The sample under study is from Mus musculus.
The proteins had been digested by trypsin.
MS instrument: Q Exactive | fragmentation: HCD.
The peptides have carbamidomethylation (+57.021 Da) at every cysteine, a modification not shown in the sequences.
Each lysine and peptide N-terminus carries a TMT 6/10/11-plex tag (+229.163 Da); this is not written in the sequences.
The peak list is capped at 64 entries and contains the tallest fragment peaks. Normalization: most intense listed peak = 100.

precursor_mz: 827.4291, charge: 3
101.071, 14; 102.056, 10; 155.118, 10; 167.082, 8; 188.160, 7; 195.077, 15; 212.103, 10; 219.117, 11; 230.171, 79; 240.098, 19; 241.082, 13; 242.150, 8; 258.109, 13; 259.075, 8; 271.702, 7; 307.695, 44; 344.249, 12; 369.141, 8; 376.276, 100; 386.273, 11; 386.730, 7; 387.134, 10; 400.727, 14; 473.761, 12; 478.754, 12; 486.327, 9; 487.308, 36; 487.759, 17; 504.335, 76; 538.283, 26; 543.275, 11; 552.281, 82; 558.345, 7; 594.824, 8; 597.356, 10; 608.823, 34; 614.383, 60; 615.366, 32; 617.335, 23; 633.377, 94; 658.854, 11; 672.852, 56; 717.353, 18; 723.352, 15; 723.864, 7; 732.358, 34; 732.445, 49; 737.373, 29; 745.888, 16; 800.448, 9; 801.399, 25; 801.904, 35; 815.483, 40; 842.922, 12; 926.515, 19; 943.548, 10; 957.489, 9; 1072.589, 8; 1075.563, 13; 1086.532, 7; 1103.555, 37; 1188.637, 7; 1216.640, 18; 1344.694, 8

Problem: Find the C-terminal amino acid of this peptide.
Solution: K, lysine.

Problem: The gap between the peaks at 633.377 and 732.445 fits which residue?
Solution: Spacing 99.068 -> valine (V), residue mass 99.068.

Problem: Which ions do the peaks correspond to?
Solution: 376.276 (y1 +K), 504.335 (y2 +Q), 633.377 (y3 +E), 732.445 (y4 +V), 386.273 (b1 +R), 614.383 (b3 +LD), 307.695 (b3++), 800.448 (b5 +GE), 400.727 (b5++), 487.759 (b7++ +SS), 1103.555 (b8 +E), 552.281 (b8++), 1216.640 (b9 +L), 608.823 (b9++), 1344.694 (b10 +Q), 672.852 (b10++), 737.373 (b11++ +E), 801.399 (b12++ +Q), 486.327 (y2-H2O), 487.308 (y2-NH3), 615.366 (y3-H2O), 815.483 (y5-CH4SO), 943.548 (y6-CH4SO), 1072.589 (y7-CH4SO), 597.356 (b3-NH3), 957.489 (b7-NH3), 478.754 (b7-H2O++), 1086.532 (b8-NH3), 543.275 (b8-H2O++), 1075.563 (a8), 1188.637 (a9), 240.098 (internal QE-H2O), 242.150 (internal LQ), 258.109 (internal QE), 101.071 (immonium Q), 102.056 (immonium E), 230.171 (whole tag), 801.904 (b12++ M+1)

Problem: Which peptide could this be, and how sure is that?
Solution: RLDGESSELQEQM[Oxidation]VEQK
Estimated probability: 99%

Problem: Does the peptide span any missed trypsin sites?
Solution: 1 (after R1).

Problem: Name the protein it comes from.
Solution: Myosin-14 (Myh14, Q6URW6), residues 1080 to 1096.